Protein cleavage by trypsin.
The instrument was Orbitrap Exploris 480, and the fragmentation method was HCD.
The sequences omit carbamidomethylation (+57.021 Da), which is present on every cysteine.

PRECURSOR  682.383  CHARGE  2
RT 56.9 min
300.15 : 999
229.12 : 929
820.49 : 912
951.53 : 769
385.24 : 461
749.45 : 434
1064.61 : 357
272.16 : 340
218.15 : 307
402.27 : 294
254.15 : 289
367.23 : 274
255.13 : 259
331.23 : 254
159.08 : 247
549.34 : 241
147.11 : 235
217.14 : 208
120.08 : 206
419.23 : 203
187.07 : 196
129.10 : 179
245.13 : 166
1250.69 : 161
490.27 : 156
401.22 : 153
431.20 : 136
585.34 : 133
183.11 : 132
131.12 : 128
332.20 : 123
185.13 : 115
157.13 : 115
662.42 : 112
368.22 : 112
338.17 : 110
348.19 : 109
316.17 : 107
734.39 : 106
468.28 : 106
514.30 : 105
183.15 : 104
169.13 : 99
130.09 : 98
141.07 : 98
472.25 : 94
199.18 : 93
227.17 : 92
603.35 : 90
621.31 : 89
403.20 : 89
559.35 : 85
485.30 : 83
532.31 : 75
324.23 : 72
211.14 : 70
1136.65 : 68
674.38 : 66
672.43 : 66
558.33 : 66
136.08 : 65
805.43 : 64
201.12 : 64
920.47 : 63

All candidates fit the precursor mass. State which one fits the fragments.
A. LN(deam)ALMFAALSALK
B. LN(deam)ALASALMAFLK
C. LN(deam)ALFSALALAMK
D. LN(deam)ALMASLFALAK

D (LN(deam)ALMASLFALAK).

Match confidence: secure, 99%
Explained peaks: 147.11 [y(1)], 218.15 [y(2)], 331.23 [y(3)], 402.27 [y(4)], 549.34 [y(5)], 662.42 [y(6)], 749.45 [y(7)], 820.49 [y(8)], 951.53 [y(9)], 1064.61 [y(10)], 1250.69 [y(12)], 229.12 [b(2)], 300.15 [b(3)], 129.10 [y(1)-H2O], 130.09 [y(1)-NH3], 385.24 [y(4)-NH3], 532.31 [y(5)-NH3], 201.12 [a(2)], 272.16 [a(3)], 141.07 [internal AS-H2O], 157.13 [internal AL-CO], 159.08 [internal AS], 185.13 [internal AL], 187.07 [internal N(deam)A], 217.14 [internal LM-CO], 245.13 [internal LM], 316.17 [internal ALM], 332.20 [internal LFA], 348.19 [internal SLF], 403.20 [internal LMAS], 419.23 [internal ASLF], 431.20 [internal N(deam)ALM], 120.08 [F immonium]